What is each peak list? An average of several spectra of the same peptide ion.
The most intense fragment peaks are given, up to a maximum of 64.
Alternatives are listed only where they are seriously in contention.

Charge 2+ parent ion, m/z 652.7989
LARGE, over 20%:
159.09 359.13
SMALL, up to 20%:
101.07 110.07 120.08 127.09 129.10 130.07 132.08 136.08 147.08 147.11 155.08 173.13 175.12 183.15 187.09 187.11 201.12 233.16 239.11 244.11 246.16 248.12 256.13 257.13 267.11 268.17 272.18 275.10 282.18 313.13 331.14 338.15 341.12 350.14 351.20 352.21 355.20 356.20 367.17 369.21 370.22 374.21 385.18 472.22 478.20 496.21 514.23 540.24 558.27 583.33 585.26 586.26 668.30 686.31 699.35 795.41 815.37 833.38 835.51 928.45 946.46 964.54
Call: DGWLFTAEHTQ
Confidence: high, 99%
Modified residues: none | Elemental formula: C59H81N15O19 | Calculated mass: 1303.5833 Da | Intensity explained: 64% | Backbone bonds with an ion: 8 of 10 | From protein: Maltoporin (lamB, P02943) | Taxon: Escherichia coli
Ion assignments:
147.08  y1
248.12  y2
385.18  y3
514.23  y4
585.26  y5
686.31  y6
833.38  y7
946.46  y8
359.13  b3
472.22  b4
367.17  y3-H2O
496.21  y4-H2O
668.30  y6-H2O
815.37  y7-H2O
928.45  y8-H2O
341.12  b3-H2O
331.14  a3
239.11  internal-HT
244.11  internal-GW
267.11  internal-EH
338.15  internal-AEH
101.07  Q immonium
110.07  H immonium
120.08  F immonium
159.09  W immonium

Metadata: Sample organism: Escherichia coli. Fragmentation method: HCD.